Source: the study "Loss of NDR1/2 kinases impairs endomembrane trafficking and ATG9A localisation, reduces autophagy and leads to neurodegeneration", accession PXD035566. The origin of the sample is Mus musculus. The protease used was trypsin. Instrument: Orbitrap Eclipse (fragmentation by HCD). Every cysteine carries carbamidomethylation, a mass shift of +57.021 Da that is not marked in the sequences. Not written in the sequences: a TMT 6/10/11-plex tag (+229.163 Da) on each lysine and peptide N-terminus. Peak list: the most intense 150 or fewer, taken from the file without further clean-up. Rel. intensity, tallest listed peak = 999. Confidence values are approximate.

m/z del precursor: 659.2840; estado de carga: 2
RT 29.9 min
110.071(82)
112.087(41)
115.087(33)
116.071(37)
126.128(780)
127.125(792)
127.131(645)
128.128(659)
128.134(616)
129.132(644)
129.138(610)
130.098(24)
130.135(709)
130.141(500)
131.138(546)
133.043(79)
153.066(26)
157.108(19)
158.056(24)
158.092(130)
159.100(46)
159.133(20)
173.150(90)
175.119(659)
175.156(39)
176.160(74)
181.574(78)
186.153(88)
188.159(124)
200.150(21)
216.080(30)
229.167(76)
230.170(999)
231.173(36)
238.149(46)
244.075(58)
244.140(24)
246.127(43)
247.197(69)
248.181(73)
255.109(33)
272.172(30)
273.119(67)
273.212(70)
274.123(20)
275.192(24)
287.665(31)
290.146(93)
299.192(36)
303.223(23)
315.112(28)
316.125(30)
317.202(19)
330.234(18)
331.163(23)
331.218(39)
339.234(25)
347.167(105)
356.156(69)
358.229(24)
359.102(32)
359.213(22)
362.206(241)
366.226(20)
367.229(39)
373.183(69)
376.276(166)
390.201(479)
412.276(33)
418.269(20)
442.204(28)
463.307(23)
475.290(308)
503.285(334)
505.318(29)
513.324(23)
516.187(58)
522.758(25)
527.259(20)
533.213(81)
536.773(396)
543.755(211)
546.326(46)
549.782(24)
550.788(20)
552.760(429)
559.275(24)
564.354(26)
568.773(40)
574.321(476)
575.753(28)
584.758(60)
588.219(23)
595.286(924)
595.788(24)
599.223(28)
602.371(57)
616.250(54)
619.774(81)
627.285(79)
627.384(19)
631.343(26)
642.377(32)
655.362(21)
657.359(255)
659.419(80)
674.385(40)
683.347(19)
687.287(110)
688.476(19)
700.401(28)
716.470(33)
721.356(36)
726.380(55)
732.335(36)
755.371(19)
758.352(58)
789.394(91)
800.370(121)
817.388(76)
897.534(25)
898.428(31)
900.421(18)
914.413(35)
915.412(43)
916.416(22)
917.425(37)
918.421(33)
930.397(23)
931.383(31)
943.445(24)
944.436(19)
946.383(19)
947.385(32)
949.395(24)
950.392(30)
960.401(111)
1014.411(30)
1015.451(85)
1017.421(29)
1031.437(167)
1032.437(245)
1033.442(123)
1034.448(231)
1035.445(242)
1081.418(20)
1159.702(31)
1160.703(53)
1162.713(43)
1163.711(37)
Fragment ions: 175.12 = y(1) +R, 290.15 = y(2) +D, 390.20 = b(1) +C, 503.29 = b(2) +I, 574.32 = b(3) +A, 721.36 = b(4) +M(+15.99), 157.11 = y(1)-H2O, 158.09 = y(1)-NH3, 273.12 = y(2)-NH3, 373.18 = y(3)-CH4SO, 533.21 = y(4)-CH4SO, 657.36 = b(4)-CH4SO, 817.39 = b(5)-CH4SO, 362.21 = a(1), 475.29 = a(2), 546.33 = a(3), 627.29 = prec-CH4SO²⁺, 112.09 = Imm-R-NH3, 133.04 = Imm-C(cam), 230.17 = whole tag, 126.13 = reporter ion, 127.13 = reporter ion, 127.13 = reporter ion, 128.13 = reporter ion, 128.13 = reporter ion, 129.13 = reporter ion, 129.14 = reporter ion, 130.14 = reporter ion, 130.14 = reporter ion, 131.14 = reporter ion, 231.17 = whole tag 13C, 274.12 = y(2)-NH3 13C
Candidate: CIAM(+15.99)CM(+15.99)DR - 99%
Modified residues: oxidation on M4 and oxidation on M6
Calculated monoisotopic mass: 1316.5548 Da
Explained intensity: 60%
Bond coverage: 6 of 7
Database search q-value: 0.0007
Protein's organism: Mus musculus
Measured neutral mass: 1316.553 Da
Residues the ladder does not order: C5-M6